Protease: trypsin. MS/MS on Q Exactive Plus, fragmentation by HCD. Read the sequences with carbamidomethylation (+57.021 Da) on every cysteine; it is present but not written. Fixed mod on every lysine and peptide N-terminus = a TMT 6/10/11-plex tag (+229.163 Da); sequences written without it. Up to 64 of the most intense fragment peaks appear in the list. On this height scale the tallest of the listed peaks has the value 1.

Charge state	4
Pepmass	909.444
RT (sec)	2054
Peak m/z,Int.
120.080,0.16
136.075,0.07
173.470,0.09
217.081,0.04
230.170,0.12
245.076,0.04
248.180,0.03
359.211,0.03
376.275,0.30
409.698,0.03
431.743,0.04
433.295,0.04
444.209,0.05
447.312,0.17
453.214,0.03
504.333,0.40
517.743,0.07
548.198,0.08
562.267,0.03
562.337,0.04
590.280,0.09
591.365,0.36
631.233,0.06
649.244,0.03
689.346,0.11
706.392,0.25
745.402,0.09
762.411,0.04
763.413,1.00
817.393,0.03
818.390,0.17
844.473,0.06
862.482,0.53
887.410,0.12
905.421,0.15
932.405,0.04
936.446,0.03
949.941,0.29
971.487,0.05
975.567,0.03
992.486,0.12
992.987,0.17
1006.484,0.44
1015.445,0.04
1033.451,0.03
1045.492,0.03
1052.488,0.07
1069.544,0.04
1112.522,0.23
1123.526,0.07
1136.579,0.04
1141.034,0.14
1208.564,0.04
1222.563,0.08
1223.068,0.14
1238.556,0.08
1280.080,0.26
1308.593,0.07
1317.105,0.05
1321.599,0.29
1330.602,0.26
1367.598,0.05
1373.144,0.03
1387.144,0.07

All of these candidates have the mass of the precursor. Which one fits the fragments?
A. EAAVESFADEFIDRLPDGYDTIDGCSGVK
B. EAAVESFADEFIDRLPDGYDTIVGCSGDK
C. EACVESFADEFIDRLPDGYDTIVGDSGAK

Final answer: C, EACVESFADEFIDRLPDGYDTIVGDSGAK.

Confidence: 99%
Fragment ions:
376.28	y1 +K
447.31	y2 +A
504.33	y3 +G
591.37	y4 +S
706.39	y5 +D
763.41	y6 +G
862.48	y7 +V
431.74	y7(2+)
975.57	y8 +I
359.21	b1 +E
590.28	b3 +AC
689.35	b4 +V
818.39	b5 +E
905.42	b6 +S
1052.49	b7 +F
1123.53	b8 +A
1238.56	b9 +D
1367.60	b10 +E
949.94	b14(2+)
1006.48	b15(2+) +L
1112.52	b17(2+) +PD
1141.03	b18(2+) +G
1222.56	b19(2+) +Y
1280.08	b20(2+) +D
1330.60	b21(2+) +T
1387.14	b22(2+) +I
745.40	y6-18
844.47	y7-18
887.41	b6-18
1321.60	b21-18(2+)
217.08	int ES
245.08	int DE
548.20	int PDGYD
649.24	int PDGYDT
120.08	imm F
136.08	imm Y
230.17	intact tag
1223.07	b19(2+) 13C